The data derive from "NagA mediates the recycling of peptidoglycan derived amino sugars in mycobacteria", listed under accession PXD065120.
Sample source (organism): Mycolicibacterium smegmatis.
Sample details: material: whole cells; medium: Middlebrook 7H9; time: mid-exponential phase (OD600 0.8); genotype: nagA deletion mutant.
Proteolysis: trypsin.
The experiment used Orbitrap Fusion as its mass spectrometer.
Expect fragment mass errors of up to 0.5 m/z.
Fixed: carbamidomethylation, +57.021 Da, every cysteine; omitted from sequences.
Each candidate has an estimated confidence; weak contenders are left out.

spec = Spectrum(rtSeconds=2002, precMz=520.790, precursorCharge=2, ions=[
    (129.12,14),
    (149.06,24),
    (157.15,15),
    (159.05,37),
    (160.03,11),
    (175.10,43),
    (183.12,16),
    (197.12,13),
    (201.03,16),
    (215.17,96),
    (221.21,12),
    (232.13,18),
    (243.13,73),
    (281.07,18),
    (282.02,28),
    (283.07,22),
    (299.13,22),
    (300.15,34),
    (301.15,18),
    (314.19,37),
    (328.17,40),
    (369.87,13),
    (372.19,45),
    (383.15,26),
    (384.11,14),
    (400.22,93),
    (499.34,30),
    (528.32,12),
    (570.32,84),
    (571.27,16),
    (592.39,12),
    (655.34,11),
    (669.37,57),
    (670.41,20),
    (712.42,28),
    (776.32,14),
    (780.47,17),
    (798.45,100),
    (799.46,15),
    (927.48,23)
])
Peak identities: 798.45 [y7], 215.17 [a2], 400.22 [y3], 570.32 [y5], 243.13 [b2], 669.37 [y6], 372.19 [b3], 175.10 [y1], 499.34 [y4], 383.15 [y3-NH3], 927.48 [y8], 670.41 [y6 iso1], 780.47 [y7-H2O], 571.27 [y5 iso1], 157.15 [y1-H2O], 799.46 [y7 iso1]
Likeliest peptide: LEEVAVPQR
ID confidence: 0.99
Calculated monoisotopic mass: 1039.5662 Da; Cleavages seen: 7 of 8; Stretches of unproven order: P7-Q8